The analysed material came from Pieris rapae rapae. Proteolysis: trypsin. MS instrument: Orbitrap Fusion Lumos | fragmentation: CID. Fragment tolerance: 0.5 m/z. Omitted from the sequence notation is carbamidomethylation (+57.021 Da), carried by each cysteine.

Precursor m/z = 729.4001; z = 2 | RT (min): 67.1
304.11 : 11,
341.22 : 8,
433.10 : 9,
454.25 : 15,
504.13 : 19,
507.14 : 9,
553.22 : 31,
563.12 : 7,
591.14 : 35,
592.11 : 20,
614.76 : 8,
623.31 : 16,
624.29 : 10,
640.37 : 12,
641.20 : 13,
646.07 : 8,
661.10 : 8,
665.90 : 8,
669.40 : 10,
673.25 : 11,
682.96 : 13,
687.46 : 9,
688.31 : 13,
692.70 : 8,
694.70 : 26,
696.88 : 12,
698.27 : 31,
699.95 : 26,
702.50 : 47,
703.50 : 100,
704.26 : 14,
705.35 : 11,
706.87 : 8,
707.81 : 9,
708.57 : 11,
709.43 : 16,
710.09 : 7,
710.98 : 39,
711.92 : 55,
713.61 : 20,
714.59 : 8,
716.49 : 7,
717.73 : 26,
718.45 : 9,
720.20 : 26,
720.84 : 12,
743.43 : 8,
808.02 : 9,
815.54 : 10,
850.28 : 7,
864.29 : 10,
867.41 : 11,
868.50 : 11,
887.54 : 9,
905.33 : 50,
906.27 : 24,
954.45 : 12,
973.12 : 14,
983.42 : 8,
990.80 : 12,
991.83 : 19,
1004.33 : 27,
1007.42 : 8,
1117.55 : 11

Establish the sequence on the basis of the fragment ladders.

Precursor record: m/z 729.4001 | charge 2+ | neutral mass 1456.786 Da.

We read the y series from the C-terminus, starting from water plus a proton (19.018):
y2 304.11: +285.09 = possibly E + R, or V + W
y3 433.10: +128.99 = E
y4 504.13: +71.03 = A
y5 591.14: +87.01 = S
y6 704.26: +113.12 = L/I
y8 905.33: +201.07 = possibly N + S
y9 1004.33: +99.00 = V
y10 1117.55: +113.22 = L/I
MH+ minus the last y ion: 340.24 = a gap of unknown composition

Here is the b series, read from the N-terminus and starting from a proton (1.007):
b(n) 341.22: +340.21 = a gap of unknown composition
b(n) 454.25: +113.03 = L/I
b(n) 553.22: +98.97 = V
b(n) 640.37: +87.15 = S
b(n) 867.41: +227.04 = possibly A + R, or K/Q + V, or L/I + N
b(n) 954.45: +87.04 = S

Between the cleavages of b 640.37 and y 704.26, by the precursor mass: 114.17 = N

These singly charged ions give only part of the sequence: [340.21]LVSNLSAE[285.09]. L is written for L/I.

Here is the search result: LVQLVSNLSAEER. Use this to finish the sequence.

LVQ accounts for the 340.21 gap (calc. 340.211).
ER accounts for the 285.09 gap (calc. 285.144).
Its calculated mass is 1456.789 Da, and the precursor gives 1456.786.

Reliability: 0.99
Fragment ions:
- 905.33: y8+
- 591.14: y5+
- 553.22: b5+
- 1004.33: y9+
- 720.20: precursor-H2O++
- 906.27: y8+ iso1
- 504.13: y4+
- 623.31: b6-NH3+ or y11++
- 454.25: b4+
- 704.26: y6+
- 954.45: b9+
- 640.37: b6+
- 867.41: b8+
- 304.11: y2+
- 1117.55: y10+
- 433.10: y3+
- 341.22: b3+
- 1007.42: b10-H2O+
- 850.28: b8-NH3+